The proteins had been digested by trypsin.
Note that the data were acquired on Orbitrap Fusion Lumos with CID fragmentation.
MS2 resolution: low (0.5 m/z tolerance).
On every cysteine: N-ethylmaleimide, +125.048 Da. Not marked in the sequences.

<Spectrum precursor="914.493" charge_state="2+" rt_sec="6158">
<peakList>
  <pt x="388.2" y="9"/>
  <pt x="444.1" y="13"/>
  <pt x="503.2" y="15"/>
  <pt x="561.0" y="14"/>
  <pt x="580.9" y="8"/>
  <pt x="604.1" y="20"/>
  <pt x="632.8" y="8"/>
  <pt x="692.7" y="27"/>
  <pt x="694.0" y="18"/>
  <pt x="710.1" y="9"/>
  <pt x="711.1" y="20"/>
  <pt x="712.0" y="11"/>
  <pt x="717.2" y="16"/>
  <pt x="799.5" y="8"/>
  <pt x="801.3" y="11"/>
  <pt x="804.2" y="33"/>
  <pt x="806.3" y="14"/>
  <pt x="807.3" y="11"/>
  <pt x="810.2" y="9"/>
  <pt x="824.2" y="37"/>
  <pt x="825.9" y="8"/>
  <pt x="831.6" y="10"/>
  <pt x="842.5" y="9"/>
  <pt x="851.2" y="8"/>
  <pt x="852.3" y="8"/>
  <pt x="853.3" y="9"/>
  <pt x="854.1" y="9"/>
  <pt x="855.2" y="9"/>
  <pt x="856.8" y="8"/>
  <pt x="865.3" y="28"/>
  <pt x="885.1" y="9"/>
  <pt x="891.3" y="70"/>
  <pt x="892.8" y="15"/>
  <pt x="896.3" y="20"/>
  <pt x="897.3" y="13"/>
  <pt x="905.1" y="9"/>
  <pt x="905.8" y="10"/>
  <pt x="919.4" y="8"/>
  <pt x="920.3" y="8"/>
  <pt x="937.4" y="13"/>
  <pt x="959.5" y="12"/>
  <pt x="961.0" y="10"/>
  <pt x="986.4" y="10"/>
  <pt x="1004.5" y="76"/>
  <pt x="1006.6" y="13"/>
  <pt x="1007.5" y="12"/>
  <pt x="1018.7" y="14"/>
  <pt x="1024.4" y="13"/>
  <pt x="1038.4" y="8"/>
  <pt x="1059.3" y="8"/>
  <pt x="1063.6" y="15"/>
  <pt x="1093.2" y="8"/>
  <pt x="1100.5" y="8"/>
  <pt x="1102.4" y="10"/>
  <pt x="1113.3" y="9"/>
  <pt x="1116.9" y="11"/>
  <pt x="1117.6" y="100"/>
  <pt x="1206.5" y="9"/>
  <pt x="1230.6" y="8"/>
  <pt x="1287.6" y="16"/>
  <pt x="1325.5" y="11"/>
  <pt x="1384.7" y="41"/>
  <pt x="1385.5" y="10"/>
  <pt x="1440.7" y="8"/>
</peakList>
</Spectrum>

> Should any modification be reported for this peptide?
No modification to report.

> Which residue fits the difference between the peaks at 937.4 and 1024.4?
The step is 87.0; serine (S) has residue mass 87.0 and matches it.

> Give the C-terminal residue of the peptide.
Arginine (R).

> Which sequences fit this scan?
ITDNPGIIISSITDVNR [0.99]

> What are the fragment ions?
388.2: y3+, 503.2: y4+, 604.1: y5+, 717.2: y6+, 804.2: y7+, 891.3: y8+, 1004.5: y9+, 1117.6: y10+, 1230.6: y11+, 1287.6: y12+, 1384.7: y13+, 444.1: b4+, 711.1: b7+, 824.2: b8+, 937.4: b9+, 1024.4: b10+, 1325.5: b13+, 1440.7: b14+, 986.4: y9-H2O+, 1100.5: y10-NH3+, 806.3: b8-H2O+, 919.4: b9-H2O+, 1006.6: b10-H2O+, 1206.5: b12-H2O+, 712.0: b7+ 13C, 1385.5: y13+ 13C